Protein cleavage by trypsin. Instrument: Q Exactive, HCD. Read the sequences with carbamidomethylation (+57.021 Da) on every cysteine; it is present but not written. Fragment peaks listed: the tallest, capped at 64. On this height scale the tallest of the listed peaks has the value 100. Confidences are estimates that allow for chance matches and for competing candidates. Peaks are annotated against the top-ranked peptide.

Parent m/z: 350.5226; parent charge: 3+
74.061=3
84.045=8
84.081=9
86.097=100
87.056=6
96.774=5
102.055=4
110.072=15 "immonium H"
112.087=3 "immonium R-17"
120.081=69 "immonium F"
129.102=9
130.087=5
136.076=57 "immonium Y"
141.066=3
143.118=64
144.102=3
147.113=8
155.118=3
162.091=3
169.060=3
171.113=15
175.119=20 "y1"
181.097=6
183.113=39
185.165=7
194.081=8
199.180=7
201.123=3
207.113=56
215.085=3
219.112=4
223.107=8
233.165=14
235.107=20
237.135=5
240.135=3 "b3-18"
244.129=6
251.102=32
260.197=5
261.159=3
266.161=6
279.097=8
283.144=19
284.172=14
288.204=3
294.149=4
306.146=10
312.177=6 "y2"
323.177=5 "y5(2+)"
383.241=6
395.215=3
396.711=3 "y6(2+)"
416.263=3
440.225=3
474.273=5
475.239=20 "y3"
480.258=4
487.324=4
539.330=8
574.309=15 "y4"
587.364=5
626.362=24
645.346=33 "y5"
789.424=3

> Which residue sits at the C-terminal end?
R, arginine.

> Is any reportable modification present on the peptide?
Modifications to report: none.

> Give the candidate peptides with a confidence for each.
SVAFAVYHR, 0.99

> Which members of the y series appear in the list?
y1, y2, y3, y4, y5 and y6.

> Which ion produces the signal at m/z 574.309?
Peak at m/z 574.309, assigned y4: the last 4 residues (VYHR), charge 1+.

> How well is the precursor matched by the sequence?
theoretical_mz=350.5224; error=+0.5 ppm.